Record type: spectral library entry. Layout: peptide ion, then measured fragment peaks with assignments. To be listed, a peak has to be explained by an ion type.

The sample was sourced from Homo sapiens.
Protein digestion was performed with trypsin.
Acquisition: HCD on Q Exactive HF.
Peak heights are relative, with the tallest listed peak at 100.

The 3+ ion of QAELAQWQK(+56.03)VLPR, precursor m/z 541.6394
159.092,73 <imm. W>
175.120,39 <y1>
200.103,21 <b2>
255.145,16 <y2-NH3>
272.173,55 <y2>
313.189,19 <internal-QK(+56.03)>
329.146,17 <b3>
385.257,44 <y3>
412.255,23 <internal-QK(+56.03)V>
424.222,14 <b4-H2O>
484.325,88 <y4>
495.260,16 <b5-H2O>
623.317,21 <b6-H2O>
668.447,100 <y5>
779.475,24 <y6-NH3>
796.504,39 <y6>
982.586,24 <y7>
Estimated probability: 90%